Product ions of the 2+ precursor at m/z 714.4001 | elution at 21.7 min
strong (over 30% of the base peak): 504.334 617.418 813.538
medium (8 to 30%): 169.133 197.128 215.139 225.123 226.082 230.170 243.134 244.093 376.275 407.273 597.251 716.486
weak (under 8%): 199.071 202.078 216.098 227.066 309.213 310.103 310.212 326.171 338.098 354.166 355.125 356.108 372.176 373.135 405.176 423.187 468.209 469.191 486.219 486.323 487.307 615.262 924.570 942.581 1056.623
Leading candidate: ELENEPVIQK[TMT6plex]
Conf.: 0.99
Next best: n/a
Modifications: a TMT 6/10/11-plex tag on K10 | Molecular formula: C60[13C]4H107N14[15N]O21 | Calculated monoisotopic mass: 1426.7870 Da | Precursor mass error: -1.0 ppm | Explained intensity: 93% | Bonds covered: 8 of 9 | Measured neutral mass: 1426.786 Da | Order taken from the database: E1-L2
Explained peaks:
int. PV-CO: 169.133
int. PV: 197.128
a2: 215.139
int. EN-CO: 216.098
b2-H2O: 225.123
int. EN-H2O: 226.082
cleaved tag: 230.170
b2: 243.134
int. EN: 244.093
int. PVI: 310.212
int. EPV: 326.171
b3-H2O: 354.166
int. ENE-H2O: 355.125
b3: 372.176
int. ENE: 373.135
y1: 376.275
y5²⁺: 407.273
b4-H2O: 468.209
b4-NH3: 469.191
b4: 486.219
y2-H2O: 486.323
y2-NH3: 487.307
y2: 504.334
b5-H2O: 597.251
b5: 615.262
y3: 617.418
y4: 716.486
y5: 813.538
y6-H2O: 924.570
y6: 942.581
y7: 1056.623

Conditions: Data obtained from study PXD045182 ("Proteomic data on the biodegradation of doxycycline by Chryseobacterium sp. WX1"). The origin of the sample is Chryseobacterium sp. P567. The sample: strain: WX1; material: cells; time: 24 h; medium: doxycycline degradation medium. The proteins underwent trypsin digestion. Fragmentation by HCD; spectra measured on Orbitrap Exploris 480.